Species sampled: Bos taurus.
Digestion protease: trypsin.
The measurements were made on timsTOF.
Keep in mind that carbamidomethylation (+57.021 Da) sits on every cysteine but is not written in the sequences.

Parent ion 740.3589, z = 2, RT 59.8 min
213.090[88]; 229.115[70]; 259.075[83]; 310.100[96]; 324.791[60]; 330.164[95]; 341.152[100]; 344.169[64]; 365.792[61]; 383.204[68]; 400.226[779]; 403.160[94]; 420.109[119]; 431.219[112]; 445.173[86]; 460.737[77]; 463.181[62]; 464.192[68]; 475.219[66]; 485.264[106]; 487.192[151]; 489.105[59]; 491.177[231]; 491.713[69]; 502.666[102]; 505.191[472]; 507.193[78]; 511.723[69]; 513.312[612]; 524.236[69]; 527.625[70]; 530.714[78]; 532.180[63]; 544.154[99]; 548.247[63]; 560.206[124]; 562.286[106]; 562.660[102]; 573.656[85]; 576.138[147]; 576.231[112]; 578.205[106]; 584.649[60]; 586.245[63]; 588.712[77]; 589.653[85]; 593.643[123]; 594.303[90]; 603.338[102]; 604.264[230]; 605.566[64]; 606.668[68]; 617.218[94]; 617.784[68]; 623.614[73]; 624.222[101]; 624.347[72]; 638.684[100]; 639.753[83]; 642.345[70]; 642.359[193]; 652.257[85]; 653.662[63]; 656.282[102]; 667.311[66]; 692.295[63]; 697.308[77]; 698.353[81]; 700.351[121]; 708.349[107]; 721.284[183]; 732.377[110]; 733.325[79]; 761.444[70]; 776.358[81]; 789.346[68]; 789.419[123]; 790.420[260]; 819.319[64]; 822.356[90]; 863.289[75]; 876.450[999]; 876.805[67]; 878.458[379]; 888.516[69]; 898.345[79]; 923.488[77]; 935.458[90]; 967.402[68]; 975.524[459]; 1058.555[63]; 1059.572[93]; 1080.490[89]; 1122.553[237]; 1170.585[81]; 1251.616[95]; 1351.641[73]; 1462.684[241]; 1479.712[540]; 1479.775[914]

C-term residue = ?
R, that is, arginine.

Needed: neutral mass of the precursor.
1478.703 Da, from (m/z − 1.00728) × 2.

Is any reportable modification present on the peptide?
Yes. The peptide carries the following: oxidation on M4.

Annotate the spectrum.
{"400.226": "y3", "513.312": "y4", "642.359": "y5", "789.419": "y6", "876.450": "y7", "975.524": "y8", "1122.553": "y9", "1251.616": "y10", "229.115": "b2", "505.191": "b4", "604.264": "b5", "967.402": "b8", "1080.490": "b9", "383.204": "y3-NH3", "624.347": "y5-H2O", "1058.555": "y9-CH4SO", "617.784": "y10-NH3^2+", "487.192": "b4-H2O", "586.245": "b5-H2O", "330.164": "a3", "1479.712": "p", "463.181": "int. EM(ox)VS", "491.177": "int. DEM(ox)V"}

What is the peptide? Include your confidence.
1. IDEM(ox)VSFELPQR | secure